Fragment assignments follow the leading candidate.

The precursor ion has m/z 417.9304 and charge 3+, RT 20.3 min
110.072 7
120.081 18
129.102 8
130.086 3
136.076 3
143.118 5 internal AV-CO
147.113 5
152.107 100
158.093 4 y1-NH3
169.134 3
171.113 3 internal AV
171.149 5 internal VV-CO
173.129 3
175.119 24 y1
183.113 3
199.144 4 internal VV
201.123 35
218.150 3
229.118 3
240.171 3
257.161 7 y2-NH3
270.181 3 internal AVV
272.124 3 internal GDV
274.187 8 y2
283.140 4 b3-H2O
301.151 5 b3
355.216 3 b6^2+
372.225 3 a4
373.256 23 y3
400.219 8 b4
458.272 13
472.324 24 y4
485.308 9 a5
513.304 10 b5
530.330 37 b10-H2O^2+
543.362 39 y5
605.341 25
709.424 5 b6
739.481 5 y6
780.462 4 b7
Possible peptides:
1) KGDVLK[+68.0262]AVVVR - 0.99
PTMs: crotonylation on K6
Explained intensity: 51%
Cleavages seen: 8 of 10
Protein's organism: Escherichia coli
Neutral mass: 1250.769 Da

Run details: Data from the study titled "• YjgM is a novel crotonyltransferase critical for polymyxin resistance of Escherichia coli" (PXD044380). The analysed material came from Escherichia coli. Sample conditions: material: whole-cell protein; genotype: wild type; extract: crotonyl-lysine peptide enrichment. The sample was digested using trypsin. Fragmentation was carried out by HCD, with Q Exactive as the instrument.